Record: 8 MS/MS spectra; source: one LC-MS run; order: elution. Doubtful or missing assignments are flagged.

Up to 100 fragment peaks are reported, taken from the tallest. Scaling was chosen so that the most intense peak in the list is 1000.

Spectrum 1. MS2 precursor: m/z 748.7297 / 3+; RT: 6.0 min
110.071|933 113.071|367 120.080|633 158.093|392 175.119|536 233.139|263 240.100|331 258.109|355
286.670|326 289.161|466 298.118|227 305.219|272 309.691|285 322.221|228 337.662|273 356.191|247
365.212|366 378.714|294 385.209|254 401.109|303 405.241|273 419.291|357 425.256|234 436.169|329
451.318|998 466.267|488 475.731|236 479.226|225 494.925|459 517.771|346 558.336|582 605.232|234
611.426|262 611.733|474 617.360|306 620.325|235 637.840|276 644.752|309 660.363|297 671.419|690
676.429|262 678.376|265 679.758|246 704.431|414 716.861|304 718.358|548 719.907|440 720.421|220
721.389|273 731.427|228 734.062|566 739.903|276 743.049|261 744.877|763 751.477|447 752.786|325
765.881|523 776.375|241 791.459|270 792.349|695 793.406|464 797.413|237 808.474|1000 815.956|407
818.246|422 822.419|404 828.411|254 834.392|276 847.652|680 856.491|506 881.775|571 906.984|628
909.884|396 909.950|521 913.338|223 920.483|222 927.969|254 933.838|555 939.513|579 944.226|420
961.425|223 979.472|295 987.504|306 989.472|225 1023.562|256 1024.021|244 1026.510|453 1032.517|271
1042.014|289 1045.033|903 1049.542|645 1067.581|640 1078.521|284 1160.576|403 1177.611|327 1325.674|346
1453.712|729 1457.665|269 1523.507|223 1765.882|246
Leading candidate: (+304.21)-R(+0.98)SELEEQQMHLNVGLR - 90%
Chemical formula: C88[13C]7H159N27[15N]2O31S
Theoretical neutral mass: 2243.1653 Da
Error: +0.9 ppm
Bond coverage: 10 of 15
Fragment annotation:
110.071 H immonium
158.093 y1-NH3
175.119 y1
558.336 y5
660.363 b3-H2O
671.419 y6
678.376 b3
718.358 y12-H2O++
743.049 parent-NH3+++
791.459 b4
808.474 y7
920.483 b5
939.513 y8
1026.510 b15-H2O++
1032.517 b6-NH3
1049.542 b6
1067.581 y9
1160.576 b7-NH3
1177.611 b7
1453.712 y12
1765.882 y15-NH3

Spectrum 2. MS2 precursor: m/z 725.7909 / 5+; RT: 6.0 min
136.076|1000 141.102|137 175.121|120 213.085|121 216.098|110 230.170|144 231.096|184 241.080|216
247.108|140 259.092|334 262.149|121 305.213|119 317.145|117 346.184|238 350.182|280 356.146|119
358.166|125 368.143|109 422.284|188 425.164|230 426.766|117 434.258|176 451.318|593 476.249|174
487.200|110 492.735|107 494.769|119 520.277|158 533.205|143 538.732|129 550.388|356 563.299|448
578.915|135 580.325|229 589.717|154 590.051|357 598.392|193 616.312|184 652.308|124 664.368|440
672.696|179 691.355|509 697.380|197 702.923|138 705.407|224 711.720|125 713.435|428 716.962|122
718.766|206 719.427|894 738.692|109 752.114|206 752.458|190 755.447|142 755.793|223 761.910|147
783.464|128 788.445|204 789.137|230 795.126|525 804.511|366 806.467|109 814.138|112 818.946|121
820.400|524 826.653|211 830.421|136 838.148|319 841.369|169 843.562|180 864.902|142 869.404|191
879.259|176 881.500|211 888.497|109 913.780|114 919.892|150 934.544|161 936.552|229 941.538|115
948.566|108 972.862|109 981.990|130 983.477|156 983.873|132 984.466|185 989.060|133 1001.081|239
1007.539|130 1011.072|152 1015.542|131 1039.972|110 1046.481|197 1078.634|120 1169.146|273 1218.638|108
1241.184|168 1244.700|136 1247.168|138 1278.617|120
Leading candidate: (+304.21)-EEQEYEEEVEEEPRPAAK(+304.21)PPVVK(+304.21) with an M+1 precursor - 99%
Chemical formula: C142[13C]21H258N32[15N]6O53
Theoretical neutral mass: 3622.9188 Da
Bond coverage: 12 of 22
Fragment annotation:
136.076 Y immonium
305.213 intact tag
356.146 internal-EEP
422.284 y5++
434.258 b1
451.318 y1
487.200 internal-EEEV
550.388 y2
563.299 b2
590.051 y11+++
691.355 b3
752.114 y15+++
795.126 y16+++
820.400 b4
838.148 y17+++
843.562 y5
983.477 b5
1046.481 b14-H2O++

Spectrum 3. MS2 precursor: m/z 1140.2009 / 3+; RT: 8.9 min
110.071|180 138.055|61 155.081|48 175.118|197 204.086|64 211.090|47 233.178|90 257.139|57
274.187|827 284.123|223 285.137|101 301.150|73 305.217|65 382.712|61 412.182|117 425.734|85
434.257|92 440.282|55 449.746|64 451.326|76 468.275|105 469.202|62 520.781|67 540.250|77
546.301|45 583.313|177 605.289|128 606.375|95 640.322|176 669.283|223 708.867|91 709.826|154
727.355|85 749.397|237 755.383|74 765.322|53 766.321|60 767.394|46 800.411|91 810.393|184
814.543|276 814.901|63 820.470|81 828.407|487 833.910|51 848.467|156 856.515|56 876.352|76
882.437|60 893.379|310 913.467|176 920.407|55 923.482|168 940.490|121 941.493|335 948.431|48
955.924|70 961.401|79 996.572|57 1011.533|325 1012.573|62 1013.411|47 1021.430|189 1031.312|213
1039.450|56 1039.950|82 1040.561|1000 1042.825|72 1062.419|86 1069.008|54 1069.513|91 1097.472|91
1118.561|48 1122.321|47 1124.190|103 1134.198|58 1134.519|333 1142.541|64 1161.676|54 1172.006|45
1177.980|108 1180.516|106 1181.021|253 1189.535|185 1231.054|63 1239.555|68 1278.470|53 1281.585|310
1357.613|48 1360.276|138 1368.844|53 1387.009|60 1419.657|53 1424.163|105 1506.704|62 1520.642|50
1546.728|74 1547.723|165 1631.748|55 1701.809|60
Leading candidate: (+304.21)-YDGSTIVPGEQGAEYQHFIQQC(+57.02)TDDVR with an M+1 precursor - 75%; else (+304.21)-YDGSTIVPGEQGAEYQ(+0.98)HFIQQC(+57.02)TDDVR - 5%
The 1 Da shift has two readings: isotope or deamidation.
Fragment annotation for the leading candidate:
110.071 H immonium
155.081 internal-PG
175.118 y1
274.187 y2
284.123 internal-PGE
412.182 internal-PGEQ
440.282 a1
468.275 b1
469.202 internal-PGEQG
583.313 b2
605.289 y5
640.322 b3
709.826 y11++
727.355 b4
765.322 y6
766.321 y6 M+1
800.411 a5
810.393 b5-H2O
828.407 b5
876.352 y7-NH3
893.379 y7
923.482 b6-H2O
941.493 b6
1021.430 y8
1039.450 y17-NH3++
1039.950 y17-NH3++ M+1
1040.561 b7
1069.008 b17++
1069.513 b17++ M+1
1134.198 parent-NH3+++
1134.519 y9
1142.541 b18++
1180.516 y20-H2O++
1181.021 y20-NH3++
1189.535 y20++
1281.585 y10
1506.704 b24-NH3++
1546.728 y12
1547.723 y12 M+1

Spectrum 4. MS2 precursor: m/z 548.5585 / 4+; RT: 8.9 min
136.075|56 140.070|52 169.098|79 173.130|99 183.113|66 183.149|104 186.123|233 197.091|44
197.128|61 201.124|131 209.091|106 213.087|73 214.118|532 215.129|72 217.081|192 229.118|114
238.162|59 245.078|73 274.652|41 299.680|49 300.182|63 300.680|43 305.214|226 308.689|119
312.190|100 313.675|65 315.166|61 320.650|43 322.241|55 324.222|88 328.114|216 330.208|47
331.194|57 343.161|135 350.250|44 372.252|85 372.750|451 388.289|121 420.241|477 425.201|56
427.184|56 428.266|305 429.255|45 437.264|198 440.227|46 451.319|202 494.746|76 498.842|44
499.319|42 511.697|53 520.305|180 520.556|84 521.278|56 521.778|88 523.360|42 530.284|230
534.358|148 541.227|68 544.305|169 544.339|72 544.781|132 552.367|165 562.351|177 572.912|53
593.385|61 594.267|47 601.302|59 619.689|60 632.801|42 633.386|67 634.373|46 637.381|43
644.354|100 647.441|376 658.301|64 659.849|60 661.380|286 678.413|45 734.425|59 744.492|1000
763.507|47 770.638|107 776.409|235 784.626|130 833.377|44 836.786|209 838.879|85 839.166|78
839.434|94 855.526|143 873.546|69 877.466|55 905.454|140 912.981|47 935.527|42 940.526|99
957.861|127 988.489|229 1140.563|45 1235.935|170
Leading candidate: (+304.21)-DQLDETVNVEPLT(-18.01)K(+304.21) - 85%
Chemical formula: C84[13C]14H161N19[15N]4O32
Theoretical neutral mass: 2190.2029 Da
Error: +0.9 ppm
Bond coverage: 8 of 13
Fragment annotation:
173.130 internal-TV-CO
183.113 internal-TV-H2O
186.123 internal-VN-CO
197.128 internal-LT(-18.01)
201.124 internal-TV
214.118 internal-VN
217.081 internal-DE-CO
229.118 internal-LD
245.078 internal-DE
305.214 intact tag
315.166 internal-TVN
324.222 y3++
343.161 internal-NVE
372.750 y4++
420.241 b1
428.266 y5-H2O++
451.319 y1
520.305 a2
530.284 b2-H2O
534.358 y2
544.305 parent-NH3++++
633.386 a3
644.354 b3-NH3
647.441 y3
661.380 b3
744.492 y4
776.409 b4
855.526 y5-H2O
905.454 b5
988.489 b6-H2O

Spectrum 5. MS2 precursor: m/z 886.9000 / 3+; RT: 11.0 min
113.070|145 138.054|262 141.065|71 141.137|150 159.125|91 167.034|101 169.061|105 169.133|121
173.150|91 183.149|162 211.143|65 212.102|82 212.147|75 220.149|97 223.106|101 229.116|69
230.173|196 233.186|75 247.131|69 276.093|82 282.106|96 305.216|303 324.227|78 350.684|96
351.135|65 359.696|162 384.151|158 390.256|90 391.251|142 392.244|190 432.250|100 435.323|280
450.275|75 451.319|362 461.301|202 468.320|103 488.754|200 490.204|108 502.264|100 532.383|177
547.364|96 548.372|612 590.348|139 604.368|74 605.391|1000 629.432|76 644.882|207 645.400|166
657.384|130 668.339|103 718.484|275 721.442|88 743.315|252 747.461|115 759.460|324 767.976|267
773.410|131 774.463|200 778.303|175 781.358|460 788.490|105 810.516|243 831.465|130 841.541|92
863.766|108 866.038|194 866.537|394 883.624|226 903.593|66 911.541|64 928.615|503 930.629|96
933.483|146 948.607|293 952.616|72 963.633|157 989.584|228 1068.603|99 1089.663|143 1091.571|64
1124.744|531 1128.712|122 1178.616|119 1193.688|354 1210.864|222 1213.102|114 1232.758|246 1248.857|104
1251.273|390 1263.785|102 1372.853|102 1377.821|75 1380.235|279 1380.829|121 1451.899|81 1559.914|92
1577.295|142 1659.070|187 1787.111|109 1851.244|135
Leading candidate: (+304.21)-LRN(+0.98)VSNLK(+304.21)PVPLIGPK(+304.21) - 70%; else (+304.21)-LRNVSN(+0.98)LK(+304.21)PVPLIGPK(+304.21) - 15%; else (+304.21)-LR(+0.98)NVSNLK(+304.21)PVPLIGPK(+304.21) - 10%
Positional isomers that this scan does not fully resolve.
Fragment annotation for the leading candidate:
305.216 intact tag
324.227 internal-PLI
451.319 y1
548.372 y2
605.391 y3
629.432 internal-K(+304.21)PV
718.484 y4
759.460 b8-NH3++
767.976 b8++
788.490 b4
866.038 b10++
866.537 b10++ M+1
928.615 y6
989.584 b6
1124.744 y8

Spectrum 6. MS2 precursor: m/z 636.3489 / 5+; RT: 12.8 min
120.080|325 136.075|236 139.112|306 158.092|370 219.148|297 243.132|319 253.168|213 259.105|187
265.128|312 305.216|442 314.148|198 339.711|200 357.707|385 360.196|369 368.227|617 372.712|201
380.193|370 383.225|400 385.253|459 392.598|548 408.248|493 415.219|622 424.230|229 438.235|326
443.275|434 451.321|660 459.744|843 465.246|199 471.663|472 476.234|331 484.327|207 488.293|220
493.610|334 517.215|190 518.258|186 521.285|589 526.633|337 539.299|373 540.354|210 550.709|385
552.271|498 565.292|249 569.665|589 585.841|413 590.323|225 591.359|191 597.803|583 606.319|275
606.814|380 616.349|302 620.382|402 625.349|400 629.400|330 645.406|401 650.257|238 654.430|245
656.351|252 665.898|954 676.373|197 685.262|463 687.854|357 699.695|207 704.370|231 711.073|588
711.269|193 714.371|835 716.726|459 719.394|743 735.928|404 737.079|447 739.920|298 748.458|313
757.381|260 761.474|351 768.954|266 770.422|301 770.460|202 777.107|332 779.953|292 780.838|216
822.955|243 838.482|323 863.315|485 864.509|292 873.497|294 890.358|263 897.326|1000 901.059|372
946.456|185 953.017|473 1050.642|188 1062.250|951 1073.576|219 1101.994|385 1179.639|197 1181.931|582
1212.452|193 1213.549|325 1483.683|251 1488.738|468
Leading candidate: (+304.21)-SEPTQALELTEDDIK(+304.21)EDGIVPLR with an M+1 precursor - 90%
Chemical formula: C126[13C]14H232N30[15N]4O48
Theoretical neutral mass: 3175.7109 Da
Bond coverage: 8 of 22
Fragment annotation:
158.092 y1-NH3
368.227 y3-NH3
385.253 y3
484.327 y4
521.285 b2
654.430 y6
665.898 y9++
719.394 b4
779.953 y11++
1073.576 y16++

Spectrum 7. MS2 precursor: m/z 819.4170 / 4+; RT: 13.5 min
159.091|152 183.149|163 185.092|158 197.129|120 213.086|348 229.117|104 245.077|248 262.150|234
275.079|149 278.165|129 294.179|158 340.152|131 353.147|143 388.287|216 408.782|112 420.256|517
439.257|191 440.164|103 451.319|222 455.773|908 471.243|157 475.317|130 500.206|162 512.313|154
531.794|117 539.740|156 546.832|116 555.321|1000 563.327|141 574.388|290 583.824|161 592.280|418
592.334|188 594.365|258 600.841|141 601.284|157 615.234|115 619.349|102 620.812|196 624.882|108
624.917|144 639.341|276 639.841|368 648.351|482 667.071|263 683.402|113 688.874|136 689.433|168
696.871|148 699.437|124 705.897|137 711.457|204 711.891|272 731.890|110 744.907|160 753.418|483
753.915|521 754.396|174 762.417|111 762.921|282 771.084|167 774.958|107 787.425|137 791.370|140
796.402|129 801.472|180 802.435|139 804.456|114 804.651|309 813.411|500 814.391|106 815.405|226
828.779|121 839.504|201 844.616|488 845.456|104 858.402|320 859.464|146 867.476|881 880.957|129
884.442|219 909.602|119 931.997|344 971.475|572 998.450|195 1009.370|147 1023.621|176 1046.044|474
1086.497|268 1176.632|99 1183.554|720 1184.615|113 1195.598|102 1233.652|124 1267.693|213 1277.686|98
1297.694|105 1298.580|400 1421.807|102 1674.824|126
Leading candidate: (+304.21)-RLDDYLNTPLLDEIDPDSAEEPPVSR with an M+1 precursor - 99%
Chemical formula: C136[13C]7H226N34[15N]2O51
Theoretical neutral mass: 3272.6373 Da
Bond coverage: 15 of 25
Fragment annotation:
262.150 y2
278.165 y5++
294.179 internal-PPV
471.243 internal-LLDE
531.794 b6-H2O++
555.321 y5
592.280 y11++
639.341 b8-H2O++
639.841 b8-NH3++
648.351 b8++
689.433 b3
696.871 b9++
744.907 b10-NH3++
753.418 b10++
753.915 b10++ M+1
787.425 b4-NH3
804.456 b4
813.411 y7
867.476 b12++
884.442 y8
931.997 b13++
971.475 y9
1046.044 b15++
1086.497 y10
1176.632 b7-H2O
1183.554 y11
1195.598 b18++
1277.686 b8-H2O
1298.580 y12

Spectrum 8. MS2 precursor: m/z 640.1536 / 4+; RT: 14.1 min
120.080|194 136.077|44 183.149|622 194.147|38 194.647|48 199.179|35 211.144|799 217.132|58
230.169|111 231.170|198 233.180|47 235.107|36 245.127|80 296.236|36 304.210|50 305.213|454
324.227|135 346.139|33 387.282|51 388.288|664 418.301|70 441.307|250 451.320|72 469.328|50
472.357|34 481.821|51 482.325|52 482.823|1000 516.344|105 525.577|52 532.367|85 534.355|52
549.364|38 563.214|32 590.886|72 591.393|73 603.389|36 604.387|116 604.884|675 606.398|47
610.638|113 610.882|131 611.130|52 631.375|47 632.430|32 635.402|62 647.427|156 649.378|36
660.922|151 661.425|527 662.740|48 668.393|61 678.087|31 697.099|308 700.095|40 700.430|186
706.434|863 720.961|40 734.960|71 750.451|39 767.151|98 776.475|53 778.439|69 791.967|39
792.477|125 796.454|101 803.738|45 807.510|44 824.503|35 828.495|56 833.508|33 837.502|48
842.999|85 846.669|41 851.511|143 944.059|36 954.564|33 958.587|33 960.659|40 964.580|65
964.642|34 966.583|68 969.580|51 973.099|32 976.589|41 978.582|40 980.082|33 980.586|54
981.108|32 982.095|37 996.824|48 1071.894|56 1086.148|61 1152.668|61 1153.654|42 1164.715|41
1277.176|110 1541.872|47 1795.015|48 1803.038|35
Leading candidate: (+304.21)-LNK(+304.21)PFLFDTK(+304.21)PLIV - 99%
Chemical formula: C105[13C]21H204N20[15N]6O28
Theoretical neutral mass: 2556.5865 Da
Error: -0.5 ppm
Bond coverage: 9 of 13
Fragment annotation:
120.080 F immonium
231.170 y2
305.213 intact tag
324.227 internal-PLI
418.301 b1
441.307 y4
482.823 b3++
604.884 b5++
631.375 internal-DTK(+304.21)-H2O
649.378 internal-DTK(+304.21)
661.425 b6++
706.434 b10+++
734.960 b7++
776.475 b12+++
792.477 b8++
796.454 internal-FDTK(+304.21)
842.999 b9++
964.642 b3

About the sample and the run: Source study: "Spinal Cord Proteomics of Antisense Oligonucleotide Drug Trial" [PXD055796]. Origin (species): Homo sapiens. Recorded for this sample: run type: fraction series; material: spinal cord tissue; extract: high-pH reversed-phase peptide fraction; fraction: 55. Protein cleavage by trypsin. Measured on Orbitrap Astral (HCD).